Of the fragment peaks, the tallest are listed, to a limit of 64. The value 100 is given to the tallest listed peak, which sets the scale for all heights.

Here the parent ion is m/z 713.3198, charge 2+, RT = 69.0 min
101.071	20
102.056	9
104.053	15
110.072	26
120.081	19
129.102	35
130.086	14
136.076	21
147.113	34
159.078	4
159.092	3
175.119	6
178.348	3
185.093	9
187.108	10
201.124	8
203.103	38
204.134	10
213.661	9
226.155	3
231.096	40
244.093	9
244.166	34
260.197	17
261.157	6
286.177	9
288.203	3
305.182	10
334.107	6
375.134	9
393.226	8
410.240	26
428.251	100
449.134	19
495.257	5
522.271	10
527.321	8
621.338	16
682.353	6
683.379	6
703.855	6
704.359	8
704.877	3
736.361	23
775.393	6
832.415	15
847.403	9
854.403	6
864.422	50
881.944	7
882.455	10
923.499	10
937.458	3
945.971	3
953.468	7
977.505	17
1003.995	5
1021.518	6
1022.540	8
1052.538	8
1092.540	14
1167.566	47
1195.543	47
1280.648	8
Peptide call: TECDIQDVEFAR
Confidence: secure
Modifications: none
Share of listed intensity explained: 36%
Bond coverage: 9 of 11
From protein: Coronin-7 (Coro7, Q9D2V7)
Taxon: Mus musculus
Fragment ions: immonium Q 101.071 | immonium E 102.056 | immonium F 120.081 | y_1 175.119 | a_2 203.103 | b_2 231.096 | b_3 334.107 | y_3 393.226 | b_4 449.134 | y_4 522.271 | y_5 621.338 | y_6 736.361 | y_7-NH3 847.403 | y_7 864.422 | y_8 977.505 | y_9 1092.540 | y_10 1195.543

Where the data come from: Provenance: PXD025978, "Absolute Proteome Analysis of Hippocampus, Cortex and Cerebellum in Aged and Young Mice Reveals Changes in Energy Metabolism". Origin (species): Mus musculus. The peptides come from proteins digested with trypsin. Fragmentation by HCD; spectra measured on Q Exactive HF.